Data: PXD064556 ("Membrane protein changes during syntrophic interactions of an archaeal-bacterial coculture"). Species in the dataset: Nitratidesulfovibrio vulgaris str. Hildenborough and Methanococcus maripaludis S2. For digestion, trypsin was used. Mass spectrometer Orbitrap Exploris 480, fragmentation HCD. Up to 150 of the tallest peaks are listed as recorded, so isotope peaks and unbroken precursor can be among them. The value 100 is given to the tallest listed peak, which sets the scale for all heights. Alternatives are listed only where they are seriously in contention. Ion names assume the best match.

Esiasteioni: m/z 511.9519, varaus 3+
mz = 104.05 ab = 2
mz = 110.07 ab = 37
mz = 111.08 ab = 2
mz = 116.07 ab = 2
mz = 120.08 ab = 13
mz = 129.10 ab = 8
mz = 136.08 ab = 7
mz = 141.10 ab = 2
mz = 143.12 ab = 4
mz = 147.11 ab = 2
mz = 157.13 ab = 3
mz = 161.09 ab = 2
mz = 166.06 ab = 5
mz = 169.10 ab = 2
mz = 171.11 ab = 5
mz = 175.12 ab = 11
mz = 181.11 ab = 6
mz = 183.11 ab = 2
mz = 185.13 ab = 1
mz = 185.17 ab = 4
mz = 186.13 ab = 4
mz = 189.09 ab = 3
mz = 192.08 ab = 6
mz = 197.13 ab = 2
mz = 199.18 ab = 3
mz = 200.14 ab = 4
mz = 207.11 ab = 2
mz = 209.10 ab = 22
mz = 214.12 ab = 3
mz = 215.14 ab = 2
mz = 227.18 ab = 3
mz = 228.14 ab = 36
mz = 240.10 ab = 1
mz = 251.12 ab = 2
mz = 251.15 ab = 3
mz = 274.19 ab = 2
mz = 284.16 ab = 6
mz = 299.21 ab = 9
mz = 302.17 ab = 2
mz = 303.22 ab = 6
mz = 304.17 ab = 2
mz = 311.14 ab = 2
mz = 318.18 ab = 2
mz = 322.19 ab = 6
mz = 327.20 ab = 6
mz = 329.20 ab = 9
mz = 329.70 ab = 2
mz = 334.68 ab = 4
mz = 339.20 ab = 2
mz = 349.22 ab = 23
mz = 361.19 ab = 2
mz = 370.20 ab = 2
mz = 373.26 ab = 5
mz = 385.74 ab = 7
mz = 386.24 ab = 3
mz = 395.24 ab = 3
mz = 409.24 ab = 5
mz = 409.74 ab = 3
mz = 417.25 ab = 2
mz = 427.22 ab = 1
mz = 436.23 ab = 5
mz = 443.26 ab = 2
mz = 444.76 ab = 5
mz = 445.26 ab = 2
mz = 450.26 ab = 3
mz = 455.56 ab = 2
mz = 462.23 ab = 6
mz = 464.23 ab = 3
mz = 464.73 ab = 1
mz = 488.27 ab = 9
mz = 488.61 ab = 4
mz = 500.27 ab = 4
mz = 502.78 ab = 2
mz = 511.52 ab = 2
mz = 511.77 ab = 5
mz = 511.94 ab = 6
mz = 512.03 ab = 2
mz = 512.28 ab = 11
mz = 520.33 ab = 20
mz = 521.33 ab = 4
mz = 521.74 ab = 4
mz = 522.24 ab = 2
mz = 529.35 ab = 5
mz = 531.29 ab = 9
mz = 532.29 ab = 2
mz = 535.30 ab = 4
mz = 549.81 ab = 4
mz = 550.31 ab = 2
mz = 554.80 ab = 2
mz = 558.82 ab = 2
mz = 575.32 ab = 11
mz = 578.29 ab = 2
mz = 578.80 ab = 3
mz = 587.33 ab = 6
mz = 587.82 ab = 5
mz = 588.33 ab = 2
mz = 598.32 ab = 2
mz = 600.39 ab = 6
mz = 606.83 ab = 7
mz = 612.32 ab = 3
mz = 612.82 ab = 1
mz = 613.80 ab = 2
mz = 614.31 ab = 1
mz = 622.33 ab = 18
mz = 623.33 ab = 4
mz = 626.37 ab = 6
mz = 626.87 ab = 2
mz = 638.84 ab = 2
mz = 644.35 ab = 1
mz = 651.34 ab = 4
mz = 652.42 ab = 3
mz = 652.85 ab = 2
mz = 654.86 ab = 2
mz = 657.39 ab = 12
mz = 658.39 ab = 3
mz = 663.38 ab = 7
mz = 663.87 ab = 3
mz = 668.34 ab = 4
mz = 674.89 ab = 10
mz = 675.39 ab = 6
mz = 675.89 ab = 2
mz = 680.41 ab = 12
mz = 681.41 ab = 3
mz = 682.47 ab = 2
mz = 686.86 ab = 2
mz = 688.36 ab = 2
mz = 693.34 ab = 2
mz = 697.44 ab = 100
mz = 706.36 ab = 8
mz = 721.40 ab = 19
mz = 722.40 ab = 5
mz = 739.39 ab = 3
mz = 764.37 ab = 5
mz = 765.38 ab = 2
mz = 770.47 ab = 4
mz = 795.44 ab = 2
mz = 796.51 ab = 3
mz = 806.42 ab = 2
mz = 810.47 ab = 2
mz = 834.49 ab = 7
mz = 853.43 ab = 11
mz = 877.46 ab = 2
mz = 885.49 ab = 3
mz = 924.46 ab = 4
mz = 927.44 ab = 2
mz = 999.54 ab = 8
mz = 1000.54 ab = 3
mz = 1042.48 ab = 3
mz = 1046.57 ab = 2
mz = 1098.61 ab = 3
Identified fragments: 175.12 -> y1 +R; 274.19 -> y2 +V; 373.26 -> y3 +V; 520.33 -> y4 +F; 657.39 -> y5 +H; 329.20 -> y5²⁺; 770.47 -> y6 +L; 385.74 -> y6²⁺; 885.49 -> y7 +D; 443.26 -> y7²⁺; 999.54 -> y8 +N; 500.27 -> y8²⁺; 1098.61 -> y9 +V; 549.81 -> y9²⁺; 606.83 -> y10²⁺ +N; 663.38 -> y11²⁺ +L; 488.27 -> y12³⁺ +H; 209.10 -> b2 +AH; 322.19 -> b3 +L; 436.23 -> b4 +N; 535.30 -> b5 +V; 764.37 -> b7 +ND; 877.46 -> b8 +L; 598.32 -> y10-NH3²⁺; 654.86 -> y11-NH3²⁺; 304.17 -> b3-H2O; 181.11 -> a2; 327.20 -> internal LNV; 110.07 -> imm. H; 120.08 -> imm. F; 111.08 -> imm. H 13C; 329.70 -> y5²⁺ 13C; 386.24 -> y6²⁺ 13C; 488.61 -> y12³⁺ 13C; 521.33 -> y4 13C; 550.31 -> y9²⁺ 13C; 658.39 -> y5 13C; 1000.54 -> y8 13C
Top hit: AHLNVNDLHFVVR
Confidence: very strong, 99%
Alternative assignments: nothing close
Modified residues: none; Explained intensity: 30%; Organism: Methanococcus maripaludis; Neutral mass: 1532.834 Da; Order not shown by the fragments: none